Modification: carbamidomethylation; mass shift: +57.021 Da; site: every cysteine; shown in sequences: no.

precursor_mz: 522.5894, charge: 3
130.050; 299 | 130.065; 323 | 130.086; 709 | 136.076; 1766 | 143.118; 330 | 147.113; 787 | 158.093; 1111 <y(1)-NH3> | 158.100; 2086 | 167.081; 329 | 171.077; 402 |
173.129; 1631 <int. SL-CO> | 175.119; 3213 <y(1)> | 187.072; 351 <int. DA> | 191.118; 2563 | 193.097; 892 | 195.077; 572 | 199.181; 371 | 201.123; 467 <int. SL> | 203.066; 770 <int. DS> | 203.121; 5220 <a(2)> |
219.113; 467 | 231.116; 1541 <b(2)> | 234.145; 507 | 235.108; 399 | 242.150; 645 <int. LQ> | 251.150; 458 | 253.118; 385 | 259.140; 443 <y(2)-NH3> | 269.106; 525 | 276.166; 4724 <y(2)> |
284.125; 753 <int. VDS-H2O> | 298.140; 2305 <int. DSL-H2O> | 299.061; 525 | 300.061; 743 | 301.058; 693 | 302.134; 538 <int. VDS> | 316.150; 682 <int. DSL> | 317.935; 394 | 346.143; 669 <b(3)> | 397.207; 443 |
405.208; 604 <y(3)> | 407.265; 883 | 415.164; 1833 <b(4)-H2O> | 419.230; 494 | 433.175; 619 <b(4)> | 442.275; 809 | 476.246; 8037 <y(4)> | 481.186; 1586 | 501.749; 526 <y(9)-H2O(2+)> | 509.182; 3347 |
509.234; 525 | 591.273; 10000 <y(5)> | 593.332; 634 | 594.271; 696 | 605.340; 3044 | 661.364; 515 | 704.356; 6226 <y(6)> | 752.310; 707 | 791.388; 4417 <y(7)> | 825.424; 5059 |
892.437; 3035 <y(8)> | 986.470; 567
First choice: MVDSLQTSLDAETR
Conf.: confident, 99%
Alternative assignments: n/a
Modifications: none
Theoretical neutral mass: 1564.7403 Da
Error: +3.9 ppm
Share of listed intensity explained: 63%
Cleavages seen: 11 of 13
Observed mass: 1564.746 Da

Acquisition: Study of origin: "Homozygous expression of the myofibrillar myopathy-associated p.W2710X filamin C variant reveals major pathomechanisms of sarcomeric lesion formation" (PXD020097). Sample source (organism): Mus musculus. Sample details: material: soleus muscle fiber sarcoplasm, laser-microdissected; extract: tryptic digest. Protein digestion was performed with trypsin. Acquired on Q Exactive.